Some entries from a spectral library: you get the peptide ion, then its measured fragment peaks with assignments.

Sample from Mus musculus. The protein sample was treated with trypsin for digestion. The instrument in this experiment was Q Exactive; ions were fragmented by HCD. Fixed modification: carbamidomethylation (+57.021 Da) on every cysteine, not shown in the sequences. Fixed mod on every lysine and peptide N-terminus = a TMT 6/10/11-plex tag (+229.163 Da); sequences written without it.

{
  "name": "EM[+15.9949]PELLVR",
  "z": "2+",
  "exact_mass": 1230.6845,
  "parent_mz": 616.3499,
  "data": {"102.055": [0.026, "E immonium"],"110.072": 0.050,"112.087": [0.023, "R-NH3 immonium"],"115.087": 0.037,"116.071": 0.062,"120.081": 0.049,"136.076": 0.048,"142.098": 0.048,"157.109": [0.023, "y1-H2O"],"158.093": [0.092, "y1-NH3"],"158.118": 0.028,"173.150": 0.027,"175.119": [0.483, "y1"],"176.160": 0.034,"185.165": 0.027,"186.153": 0.028,"188.160": 0.044,"227.103": 0.072,"227.176": 0.021,"229.167": 0.026,"230.171": [0.488, "tag ion"],"248.181": 0.025,"257.161": [0.082, "y2-NH3"],"273.213": 0.043,"274.188": [0.026, "y2"],"315.259": 0.025,"331.218": [0.228, "a1"],"340.187": [0.047, "internal-PEL"],"343.255": 0.033,"358.265": 0.021,"359.213": [0.221, "b1"],"370.246": [0.034, "y3-NH3"],"376.276": 0.114,"387.272": [0.021, "y3"],"414.256": 0.024,"423.223": 0.024,"442.251": [0.108, "b2-CH4SO"],"453.272": [0.024, "internal-PELL"],"458.281": 0.041,"473.328": 0.060,"474.241": 0.021,"489.360": 0.040,"500.356": [0.187, "y4"],"506.249": [0.054, "b2"],"541.334": 0.126,"555.352": 0.022,"584.351": [1.000, "parent-CH4SO²⁺"],"609.339": 0.021,"640.350": 0.036,"668.346": [0.265, "b4-CH4SO"],"683.409": 0.041,"724.438": 0.065,"726.452": [0.098, "y6"],"732.345": [0.026, "b4"],"753.435": 0.051,"781.430": [0.229, "b5-CH4SO"],"809.489": [0.177, "y7-CH4SO"],"845.428": [0.029, "b5"],"894.514": [0.156, "b6-CH4SO"],"938.535": 0.044,"993.577": [0.028, "b7-CH4SO"],"1009.568": 0.070,"1010.568": 0.185,"1012.576": 0.185}
}
Reliability: very strong

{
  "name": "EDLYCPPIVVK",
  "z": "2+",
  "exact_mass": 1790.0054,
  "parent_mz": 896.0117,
  "data": {"101.071": 0.025,"110.072": 0.036,"120.081": 0.055,"133.043": [0.034, "C(cam) immonium"],"136.076": [0.051, "Y immonium"],"173.150": 0.024,"175.119": 0.040,"175.157": 0.025,"176.160": 0.039,"183.149": [0.055, "internal-PI-CO"],"186.153": 0.037,"188.160": 0.051,"211.144": [0.047, "internal-PI"],"229.166": 0.020,"230.170": [0.569, "tag ion"],"240.098": 0.039,"241.082": 0.022,"248.181": 0.025,"280.203": 0.030,"308.197": [0.103, "internal-PPI"],"310.212": [0.032, "internal-PIV"],"329.238": 0.018,"331.218": [0.115, "a1"],"355.144": [0.023, "internal-CPP"],"359.213": [0.172, "b1"],"376.238": 0.018,"376.276": [0.565, "y1"],"377.223": 0.025,"379.271": 0.055,"386.261": 0.017,"402.256": 0.050,"407.266": [0.136, "internal-PPIV"],"441.305": [0.025, "y6²⁺"],"468.228": [0.019, "internal-CPPI"],"473.235": 0.020,"474.240": [1.000, "b2"],"475.345": [0.322, "y2"],"478.339": 0.035,"506.334": [0.070, "internal-PPIVV"],"536.308": 0.030,"559.329": [0.075, "a3"],"567.297": 0.025,"574.413": [0.259, "y3"],"587.324": [0.396, "b3"],"687.496": [0.039, "y4"],"722.393": [0.134, "a4"],"724.478": 0.032,"726.481": 0.020,"746.902": 0.023,"750.387": [0.272, "b4"],"767.414": 0.031,"784.550": [0.112, "y5"],"819.409": 0.146,"846.451": 0.054,"881.603": [0.439, "y6"],"882.424": [0.184, "a5"],"893.394": 0.024,"910.418": [0.255, "b5"],"916.467": 0.018,"1007.474": [0.027, "b6"],"1041.634": [0.067, "y7"],"1204.701": [0.020, "y8"],"1217.606": [0.027, "b8"],"1316.677": [0.024, "b9"]}
}
Reliability: very strong